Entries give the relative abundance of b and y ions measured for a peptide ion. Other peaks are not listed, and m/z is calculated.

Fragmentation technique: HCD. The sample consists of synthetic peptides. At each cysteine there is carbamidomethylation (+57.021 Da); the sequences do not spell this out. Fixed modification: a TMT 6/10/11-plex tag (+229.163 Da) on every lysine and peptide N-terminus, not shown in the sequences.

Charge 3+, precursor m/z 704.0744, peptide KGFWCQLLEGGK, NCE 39
217.152  20 y(2)²⁺
294.218  30 b(1)²⁺
322.728  40 b(2)²⁺
376.276  110 y(1)
396.263  180 b(3)²⁺
433.297  140 y(2)
489.302  180 b(4)²⁺
490.319  679 y(3)
569.318  380 b(5)²⁺
587.428  60 b(1)
619.361  999 y(4)
633.347  929 b(6)²⁺
644.450  20 b(2)
689.889  350 b(7)²⁺
732.445  350 y(5)
746.431  90 b(8)²⁺
791.518  50 b(3)
810.952  40 b(9)²⁺
845.529  100 y(6)
973.588  30 y(7)
1133.619  20 y(8)
1137.628  20 b(5)
1265.687  20 b(6)

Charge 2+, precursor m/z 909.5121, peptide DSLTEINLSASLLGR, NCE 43
175.119  549 y(1)
232.140  170 y(2)
345.197  809 b(1)
432.229  699 b(2)
458.309  100 y(4)
545.313  460 b(3)
616.378  120 y(6)
646.361  350 b(4)
703.410  150 y(7)
775.404  999 b(5)
816.494  110 y(8)
888.488  310 b(6)
930.537  140 y(9)
1002.531  330 b(7)
1043.621  180 y(10)
1115.615  50 b(8)
1172.663  80 y(11)
1202.647  20 b(9)
1273.711  100 y(12)
1386.795  30 y(13)
1473.827  110 y(14)

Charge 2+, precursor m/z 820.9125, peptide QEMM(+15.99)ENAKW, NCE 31
358.229  777 b(1)
487.271  999 b(2)
562.355  555 y(2)
618.312  555 b(3)
633.392  333 y(3)
718.868  999 b(8)²⁺
747.435  555 y(4)
876.478  333 y(5)
894.390  222 b(5)
1023.513  333 y(6)
1079.470  222 b(7)
1154.554  222 y(7)
1283.596  222 y(8)